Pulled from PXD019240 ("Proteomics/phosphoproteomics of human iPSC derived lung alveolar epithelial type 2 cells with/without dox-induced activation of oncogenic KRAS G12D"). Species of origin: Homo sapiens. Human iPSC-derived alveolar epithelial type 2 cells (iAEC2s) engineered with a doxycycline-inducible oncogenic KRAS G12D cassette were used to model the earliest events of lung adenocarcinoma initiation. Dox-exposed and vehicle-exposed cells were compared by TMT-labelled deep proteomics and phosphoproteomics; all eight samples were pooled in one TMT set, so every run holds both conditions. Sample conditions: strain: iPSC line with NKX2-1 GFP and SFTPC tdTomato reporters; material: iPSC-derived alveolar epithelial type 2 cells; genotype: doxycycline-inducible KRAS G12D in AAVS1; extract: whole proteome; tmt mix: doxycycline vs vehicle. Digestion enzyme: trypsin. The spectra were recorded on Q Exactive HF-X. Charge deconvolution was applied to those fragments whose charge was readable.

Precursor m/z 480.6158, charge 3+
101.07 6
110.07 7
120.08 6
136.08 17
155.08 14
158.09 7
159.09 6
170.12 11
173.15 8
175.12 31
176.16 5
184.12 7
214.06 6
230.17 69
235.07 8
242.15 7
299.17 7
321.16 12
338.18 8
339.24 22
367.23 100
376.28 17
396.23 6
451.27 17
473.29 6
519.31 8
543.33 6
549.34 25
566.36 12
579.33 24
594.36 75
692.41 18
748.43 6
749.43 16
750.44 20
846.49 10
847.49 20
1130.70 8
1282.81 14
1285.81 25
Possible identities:
#1 (+229.16)-HLNPGLQLYR | 99%
Modified residues: a TMT 6/10/11-plex tag on the N-terminus
Theoretical neutral mass: 1438.8248 Da
Matched intensity: 72%
Cleavages seen: 8 of 9
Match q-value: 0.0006
Residues the ladder does not order: L2-N3
Ions assigned: {"175.12": "y1", "338.18": "y2", "451.27": "y3", "579.33": "y4", "692.41": "y5", "749.43": "y6", "846.49": "y7", "367.23": "b1", "184.12": "b1^2", "594.36": "b3", "748.43": "b5", "158.09": "y1-NH3", "321.16": "y2-NH3", "339.24": "a1", "566.36": "a3", "155.08": "int(PG)", "242.15": "int(LQ)", "299.17": "int(GLQ)", "396.23": "int(PGLQ)", "101.07": "Imm-Q", "110.07": "Imm-H", "136.08": "Imm-Y", "230.17": "whole tag"}